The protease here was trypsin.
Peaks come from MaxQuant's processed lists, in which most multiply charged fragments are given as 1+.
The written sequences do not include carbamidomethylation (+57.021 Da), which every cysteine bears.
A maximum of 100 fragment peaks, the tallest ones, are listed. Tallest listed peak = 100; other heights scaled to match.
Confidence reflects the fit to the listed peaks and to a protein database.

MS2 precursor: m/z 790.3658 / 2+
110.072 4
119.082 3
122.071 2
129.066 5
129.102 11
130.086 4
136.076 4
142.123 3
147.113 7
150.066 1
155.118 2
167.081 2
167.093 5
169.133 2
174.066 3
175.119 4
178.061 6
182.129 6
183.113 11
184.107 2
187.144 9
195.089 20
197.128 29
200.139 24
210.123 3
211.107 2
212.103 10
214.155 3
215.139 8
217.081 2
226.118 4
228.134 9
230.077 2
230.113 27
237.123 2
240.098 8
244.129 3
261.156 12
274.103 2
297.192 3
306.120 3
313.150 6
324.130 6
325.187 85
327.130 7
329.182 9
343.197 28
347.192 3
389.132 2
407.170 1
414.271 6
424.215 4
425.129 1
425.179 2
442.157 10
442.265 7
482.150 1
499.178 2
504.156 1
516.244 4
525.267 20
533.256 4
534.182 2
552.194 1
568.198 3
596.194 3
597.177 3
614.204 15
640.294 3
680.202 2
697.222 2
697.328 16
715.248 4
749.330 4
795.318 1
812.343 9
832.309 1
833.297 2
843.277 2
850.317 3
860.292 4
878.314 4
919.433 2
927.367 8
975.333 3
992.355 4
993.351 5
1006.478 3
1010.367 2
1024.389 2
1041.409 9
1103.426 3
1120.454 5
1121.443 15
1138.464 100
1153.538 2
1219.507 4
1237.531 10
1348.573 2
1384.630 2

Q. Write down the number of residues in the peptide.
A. 14 residues in total.

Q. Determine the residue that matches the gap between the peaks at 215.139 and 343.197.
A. Spacing 128.058 -> glutamine (Q), residue mass 128.059.

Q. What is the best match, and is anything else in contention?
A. ITQVPNDDGDTYNK
Match probability: 0.99
Alternative assignments: -

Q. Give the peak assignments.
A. 129.102 is y1-H2O; 130.086 is y1-NH3; 136.076 is immonium Y; 147.113 is y1; 184.107 is internal PN-CO; 187.144 is a2; 197.128 is b2-H2O; 200.139 is internal QV-CO; 212.103 is internal PN; 215.139 is b2; 217.081 is internal DT; 228.134 is internal QV; 230.077 is internal ND; 230.113 is internal TQ; 244.129 is y2-NH3; 261.156 is y2; 274.103 is internal GDT; 325.187 is b3-H2O; 327.130 is internal PND; 329.182 is internal TQV; 343.197 is b3; 389.132 is internal DGDT; 414.271 is a4; 424.215 is y3; 442.157 is internal PNDD; 442.265 is b4; 499.178 is internal PNDDG; 525.267 is y4; 614.204 is internal PNDDGD; 640.294 is y5; 795.318 is y7-NH3; 812.343 is y7; 927.367 is y8; 1024.389 is y9-NH3; 1041.409 is y9; 1120.454 is y10-H2O; 1121.443 is y10-NH3; 1138.464 is y10; 1237.531 is y11; 1348.573 is y12-NH3

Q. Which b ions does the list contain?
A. b2, b3 and b4.